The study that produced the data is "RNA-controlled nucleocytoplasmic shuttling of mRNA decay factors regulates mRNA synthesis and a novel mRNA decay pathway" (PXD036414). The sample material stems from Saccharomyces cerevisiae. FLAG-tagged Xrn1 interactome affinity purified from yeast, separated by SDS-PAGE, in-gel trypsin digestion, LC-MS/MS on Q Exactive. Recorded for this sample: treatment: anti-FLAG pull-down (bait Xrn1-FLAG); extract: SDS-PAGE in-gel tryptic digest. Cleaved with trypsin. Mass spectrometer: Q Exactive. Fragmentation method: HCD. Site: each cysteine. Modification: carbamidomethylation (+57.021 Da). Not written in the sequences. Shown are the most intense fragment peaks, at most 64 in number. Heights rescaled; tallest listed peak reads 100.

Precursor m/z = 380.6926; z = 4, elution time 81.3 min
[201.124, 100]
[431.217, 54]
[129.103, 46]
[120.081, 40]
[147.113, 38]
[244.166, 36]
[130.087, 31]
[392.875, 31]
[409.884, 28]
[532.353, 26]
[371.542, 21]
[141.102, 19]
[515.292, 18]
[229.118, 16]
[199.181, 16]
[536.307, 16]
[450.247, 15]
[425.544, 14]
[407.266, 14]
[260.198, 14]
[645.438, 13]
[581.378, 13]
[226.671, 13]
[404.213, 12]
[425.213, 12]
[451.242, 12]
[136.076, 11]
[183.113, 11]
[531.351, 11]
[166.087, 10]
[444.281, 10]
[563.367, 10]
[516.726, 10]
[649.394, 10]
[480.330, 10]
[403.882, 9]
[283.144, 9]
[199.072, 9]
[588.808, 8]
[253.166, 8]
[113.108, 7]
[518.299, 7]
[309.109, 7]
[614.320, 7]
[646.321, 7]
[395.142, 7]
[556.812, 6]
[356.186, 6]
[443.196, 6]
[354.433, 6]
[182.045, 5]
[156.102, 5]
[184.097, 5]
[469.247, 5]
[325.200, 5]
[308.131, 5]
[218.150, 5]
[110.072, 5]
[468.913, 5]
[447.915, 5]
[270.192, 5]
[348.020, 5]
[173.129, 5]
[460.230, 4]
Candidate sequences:
1. DLDM[Oxidation]KDHLEFLK (99%)
Chemical formula: C67H106N16O22S
Theoretical neutral mass: 1518.7388 Da
Explained intensity: 53%
Backbone bonds with an ion: 10 of 11
From protein: 5'-3' exoribonuclease 1 (XRN1, P22147)
Location: 423-434
Taxon: Saccharomyces cerevisiae
Observed mass: 1518.741 Da
Order taken from the database: D6-H7
Identified fragments: Imm-H (110.072), Imm-F (120.081), y1-H2O (129.103), y1-NH3 (130.087), y1 (147.113), a2 (201.124), b2 (229.118), y2 (260.198), y5 2+ (325.200), y9 3+ (392.875), y3 (407.266), y10 3+ (431.217), y7 2+ (451.242), y11 3+ (468.913), y11 3+ 13C (469.247), y8 2+ (515.292), y4-H2O (518.299), y4 (536.307), y9-CH4SO 2+ (556.812), y9 2+ (588.808), y10-CH4SO 2+ (614.320), y10 2+ (646.321), y5 (649.394)